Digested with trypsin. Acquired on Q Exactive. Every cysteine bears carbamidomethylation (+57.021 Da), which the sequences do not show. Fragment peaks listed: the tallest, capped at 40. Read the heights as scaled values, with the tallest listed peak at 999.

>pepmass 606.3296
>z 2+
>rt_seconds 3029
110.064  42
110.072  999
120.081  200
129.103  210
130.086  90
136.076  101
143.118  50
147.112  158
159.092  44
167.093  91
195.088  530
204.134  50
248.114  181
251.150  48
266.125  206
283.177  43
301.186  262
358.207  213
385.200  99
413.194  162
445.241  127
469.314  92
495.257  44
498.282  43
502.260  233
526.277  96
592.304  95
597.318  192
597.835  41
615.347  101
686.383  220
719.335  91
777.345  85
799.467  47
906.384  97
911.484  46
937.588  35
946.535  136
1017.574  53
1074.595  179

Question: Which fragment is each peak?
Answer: y1 +K (147.112), y2 +G (204.134), y3 +P (301.186), y4 +G (358.207), y5 +S (445.241), y6 +G (502.260), y7 +L (615.347), y8 +A (686.383), y9 +I (799.467), y10 +F (946.535), y11 +A (1017.574), y12 +G (1074.595), b2 +HG (195.088), b3 +A (266.125), b4 +F (413.194), b5 +I (526.277), b6 +A (597.318), y1-H2O (129.103), y1-NH3 (130.086), y3-H2O (283.177), b3-H2O (248.114), a2 (167.093), a4 (385.200), a5 (498.282), immonium H (110.072), immonium F (120.081)

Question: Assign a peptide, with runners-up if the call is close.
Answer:
1. HGAFIALGSGPGK | firm, 99%

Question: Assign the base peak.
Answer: m/z 110.072 is identified as immonium H, representing the immonium ion of histidine.

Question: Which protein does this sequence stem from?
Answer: Polygalacturonase non-catalytic subunit AroGP2 (GP2, P93217), residues 599 to 611.

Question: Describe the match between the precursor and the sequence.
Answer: m/z (calc) = 606.3302; error = -1.0 ppm.